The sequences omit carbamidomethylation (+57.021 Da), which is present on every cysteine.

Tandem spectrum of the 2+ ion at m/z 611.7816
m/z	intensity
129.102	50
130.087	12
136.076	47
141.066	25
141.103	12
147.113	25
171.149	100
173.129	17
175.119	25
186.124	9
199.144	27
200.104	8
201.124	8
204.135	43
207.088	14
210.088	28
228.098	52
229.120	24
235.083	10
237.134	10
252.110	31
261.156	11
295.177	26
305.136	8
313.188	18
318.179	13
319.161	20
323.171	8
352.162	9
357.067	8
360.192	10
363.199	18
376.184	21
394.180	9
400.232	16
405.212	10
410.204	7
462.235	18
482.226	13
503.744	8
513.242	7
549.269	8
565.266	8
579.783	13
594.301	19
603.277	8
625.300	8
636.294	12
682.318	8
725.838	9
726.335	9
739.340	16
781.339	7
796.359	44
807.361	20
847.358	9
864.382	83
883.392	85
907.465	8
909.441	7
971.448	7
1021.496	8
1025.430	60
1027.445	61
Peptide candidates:
1. HNAASIM(ox)YN(deam)GK (98%)
Formula: C51H79N15O18S
Precursor mass error: +3.1 ppm
Share of listed intensity explained: 31%
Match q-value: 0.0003
Organism: Bombyx mori
Residues the ladder does not order: H1-N2, S5-I6
Identified fragments: 129.10 [y1-H2O], 130.09 [y1-NH3], 136.08 [immonium Y], 147.11 [y1], 186.12 [y2-H2O], 204.14 [y2], 235.08 [b2-NH3], 252.11 [b2], 305.14 [b3-H2O], 319.16 [y3], 394.18 [b4], 482.23 [y4], 565.27 [y5-CH4SO], 579.78 [parent-CH4SO^2], 594.30 [b6], 883.39 [y8-NH3], 971.45 [y9], 1021.50 [y10-CH4SO]

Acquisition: Origin (species): Bombyx mori. Recorded for this sample: material: whole animal; time: pupa, day 3 post-pupation; stage: pupa. Digest: trypsin. Acquisition details: instrument Orbitrap Exploris 480, fragmentation HCD.